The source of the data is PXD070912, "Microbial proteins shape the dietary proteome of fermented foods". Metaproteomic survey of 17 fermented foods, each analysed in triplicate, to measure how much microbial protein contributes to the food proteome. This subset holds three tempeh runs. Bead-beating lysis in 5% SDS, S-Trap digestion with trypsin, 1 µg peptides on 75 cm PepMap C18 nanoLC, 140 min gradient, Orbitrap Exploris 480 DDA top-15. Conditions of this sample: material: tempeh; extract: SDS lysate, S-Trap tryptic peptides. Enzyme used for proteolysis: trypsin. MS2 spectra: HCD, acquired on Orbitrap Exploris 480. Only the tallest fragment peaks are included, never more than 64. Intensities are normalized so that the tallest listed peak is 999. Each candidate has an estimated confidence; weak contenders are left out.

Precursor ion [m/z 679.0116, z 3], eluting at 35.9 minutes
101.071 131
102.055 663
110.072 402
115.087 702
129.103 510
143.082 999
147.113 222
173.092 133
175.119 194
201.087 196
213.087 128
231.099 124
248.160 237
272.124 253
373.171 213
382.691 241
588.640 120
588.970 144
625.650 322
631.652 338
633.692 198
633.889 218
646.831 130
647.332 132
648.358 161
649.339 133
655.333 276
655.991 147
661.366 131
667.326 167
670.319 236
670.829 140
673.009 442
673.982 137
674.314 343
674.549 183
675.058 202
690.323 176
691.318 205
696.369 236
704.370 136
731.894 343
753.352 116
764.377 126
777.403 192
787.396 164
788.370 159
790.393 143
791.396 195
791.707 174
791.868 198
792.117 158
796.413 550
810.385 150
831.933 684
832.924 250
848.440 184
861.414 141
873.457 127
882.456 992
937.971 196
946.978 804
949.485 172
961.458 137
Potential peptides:
- AAETAEAAKN[+0.9840]KTAETAEVTK: highly likely
Modifications: deamidation on N10 | Molecular formula: C84H143N23O35 | Calculated mass: 2034.0117 Da | Error: +0.6 ppm | Intensity explained: 62% | Precursor neutral mass: 2034.013 Da | Residues whose order the peaks leave open: A8-K11, T15-V18
Annotated peaks:
mz,ion
102.055,imm. E
115.087,a2
129.103,y1-H2O
143.082,b2
147.113,y1
173.092,TA internal
201.087,AE internal
213.087,ET-H2O internal
231.099,ET internal
248.160,y2
272.124,b3
373.171,b4
588.640,y17+++
588.970,y17+++ M+1
631.652,y18+++
648.358,y6
655.333,y19+++
673.009,parent-H2O+++
696.369,y13++
731.894,y14++
777.403,y7
796.413,y15++
831.933,y16++
848.440,y8
873.457,y17-H2O++
882.456,y17++
937.971,y18-H2O++
946.978,y18++
949.485,y9